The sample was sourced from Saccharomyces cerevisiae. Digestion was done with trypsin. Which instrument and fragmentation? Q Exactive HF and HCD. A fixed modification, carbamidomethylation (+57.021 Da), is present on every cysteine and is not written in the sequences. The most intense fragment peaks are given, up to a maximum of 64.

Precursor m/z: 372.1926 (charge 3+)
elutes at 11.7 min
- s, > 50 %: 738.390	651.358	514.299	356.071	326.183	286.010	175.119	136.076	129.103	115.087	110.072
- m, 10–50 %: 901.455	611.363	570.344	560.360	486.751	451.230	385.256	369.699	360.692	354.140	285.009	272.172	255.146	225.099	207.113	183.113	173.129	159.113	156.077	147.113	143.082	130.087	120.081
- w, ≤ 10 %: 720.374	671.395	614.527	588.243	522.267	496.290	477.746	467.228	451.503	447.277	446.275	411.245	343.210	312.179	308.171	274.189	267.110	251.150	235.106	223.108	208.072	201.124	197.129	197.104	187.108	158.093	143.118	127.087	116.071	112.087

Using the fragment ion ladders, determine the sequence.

The precursor ion at m/z 372.1926 carries charge 3+, so its neutral mass is 1113.556 Da.

Series: y; read from: C-terminus; start: water plus a proton (19.018):
y1 175.119: +156.101 = R
y2 272.172: +97.053 = P
y3 385.256: +113.084 = L/I
y4 514.299: +129.043 = E
y5 651.358: +137.059 = H
y6 738.390: +87.032 = S
y7 901.455: +163.065 = Y
The gap from the last y ion to the whole peptide (MH+) is 213.11, which corresponds to a mass that would fit G + R, or N + V

Result: [gap 213.11]YSHELPR, incomplete where a mass is shown. Each L may be isoleucine.

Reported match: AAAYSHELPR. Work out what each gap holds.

Gap 213.11 -> AAA (213.111)
Peptide mass: 1113.557 Da (calculated).

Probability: 0.99
Labelled peaks:
110.072 → immonium H
112.087 → immonium R-NH3
115.087 → a2
136.076 → immonium Y
143.082 → b2
158.093 → y1-NH3
175.119 → y1
197.104 → internal SH-CO
225.099 → internal SH
255.146 → y2-NH3
267.110 → internal HE
272.172 → y2
326.183 → y5++
354.140 → internal SHE
360.692 → y6-H2O++
369.699 → y6++
385.256 → y3
451.230 → y7++
467.228 → internal SHEL
477.746 → y8-H2O++
486.751 → y8++
496.290 → y4-H2O
514.299 → y4
522.267 → y9++
651.358 → y5
720.374 → y6-H2O
738.390 → y6
901.455 → y7